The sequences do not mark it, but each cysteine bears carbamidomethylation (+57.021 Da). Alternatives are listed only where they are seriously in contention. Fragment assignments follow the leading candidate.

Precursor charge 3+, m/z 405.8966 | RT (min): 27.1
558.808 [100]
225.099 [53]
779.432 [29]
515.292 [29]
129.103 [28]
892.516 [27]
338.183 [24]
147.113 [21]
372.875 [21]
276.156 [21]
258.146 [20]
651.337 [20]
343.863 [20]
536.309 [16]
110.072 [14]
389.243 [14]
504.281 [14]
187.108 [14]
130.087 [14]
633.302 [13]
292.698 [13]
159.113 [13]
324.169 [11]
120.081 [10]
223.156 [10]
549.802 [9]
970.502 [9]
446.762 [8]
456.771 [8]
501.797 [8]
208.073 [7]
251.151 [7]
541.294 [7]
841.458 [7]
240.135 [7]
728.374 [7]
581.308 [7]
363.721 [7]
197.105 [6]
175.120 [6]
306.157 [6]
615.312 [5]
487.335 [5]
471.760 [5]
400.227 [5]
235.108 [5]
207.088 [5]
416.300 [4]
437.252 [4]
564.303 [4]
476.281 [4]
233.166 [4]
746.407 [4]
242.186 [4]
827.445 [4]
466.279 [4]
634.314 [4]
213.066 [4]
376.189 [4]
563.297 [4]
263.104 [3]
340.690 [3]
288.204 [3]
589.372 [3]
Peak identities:
- 110.07: immonium H
- 120.08: immonium F
- 129.10: y1-H2O
- 130.09: y1-NH3
- 147.11: y1
- 159.11: a2
- 187.11: b2
- 197.11: int SH-CO
- 207.09: int SH-H2O
- 223.16: int HI-CO
- 225.10: int SH
- 235.11: int DF-CO
- 242.19: int IK
- 251.15: int HI
- 258.15: y2-H2O
- 263.10: int DF
- 276.16: y2
- 306.16: b3-H2O
- 324.17: b3
- 338.18: int SHI
- 340.69: b6++
- 343.86: y8+++
- 372.88: y9+++
- 376.19: int DFI
- 389.24: y3
- 437.25: b4
- 446.76: y7++
- 466.28: int SHIK
- 504.28: int IKDF
- 515.29: y8++
- 536.31: y4
- 549.80: y9-H2O++
- 558.81: y9++
- 634.31: y5-NH3
- 651.34: y5
- 779.43: y6
- 827.45: b7
- 892.52: y7
Candidate: VSHIKDFIEK
Conf.: 99%
Alternatives: nothing close
Mods: none | Formula: C56H90N14O16 | Monoisotopic mass: 1214.6659 Da | Matched intensity: 79% | Bond coverage: 9 of 9 | Protein: UBX domain-containing protein 2A (UBXN2A, P68543) | Protein's organism: Homo sapiens | Measured neutral mass: 1214.668 Da

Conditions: The sample was taken from Homo sapiens. The protein sample was treated with trypsin for digestion. The spectra were recorded with HCD fragmentation.